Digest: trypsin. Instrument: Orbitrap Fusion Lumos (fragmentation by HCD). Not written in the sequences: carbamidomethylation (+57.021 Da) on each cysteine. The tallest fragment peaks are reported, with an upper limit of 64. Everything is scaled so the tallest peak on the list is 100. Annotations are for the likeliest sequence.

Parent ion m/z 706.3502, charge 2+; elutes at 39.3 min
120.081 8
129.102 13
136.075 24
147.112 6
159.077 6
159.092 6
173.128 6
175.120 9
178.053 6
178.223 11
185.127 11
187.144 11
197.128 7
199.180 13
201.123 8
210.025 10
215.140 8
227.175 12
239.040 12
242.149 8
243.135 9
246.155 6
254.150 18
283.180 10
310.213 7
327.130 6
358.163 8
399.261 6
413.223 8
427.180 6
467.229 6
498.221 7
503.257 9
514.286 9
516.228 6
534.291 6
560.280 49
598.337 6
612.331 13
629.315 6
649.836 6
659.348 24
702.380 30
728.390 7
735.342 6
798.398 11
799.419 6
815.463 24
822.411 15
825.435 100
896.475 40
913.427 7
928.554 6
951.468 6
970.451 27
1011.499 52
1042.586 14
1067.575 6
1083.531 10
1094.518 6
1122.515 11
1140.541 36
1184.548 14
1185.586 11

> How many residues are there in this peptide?
The peptide has 13 residues.

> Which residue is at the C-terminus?
Arginine [R].

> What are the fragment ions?
| m/z | ion |
|---|---|
| 185.127 | y1 +R[+10.0083] |
| 399.261 | y3 +LT |
| 514.286 | y4 +D |
| 629.315 | y5 +D |
| 728.390 | y6 +V |
| 825.435 | y7 +P |
| 413.223 | y7++ |
| 896.475 | y8 +A |
| 1011.499 | y9 +D |
| 1140.541 | y10 +E |
| 159.077 | b2 +AS |
| 516.228 | b5 +LED |
| 1122.515 | y10-H2O |
| 254.150 | b3-H2O |
| 498.221 | b5-H2O |
| 358.163 | internal LED |
| 427.180 | internal PVDD |

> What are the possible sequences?
ASLEDAPVDDLTR[+10.0083] (99%)

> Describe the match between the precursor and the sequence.
m/z (calc) = 706.3506; error = -0.5 ppm.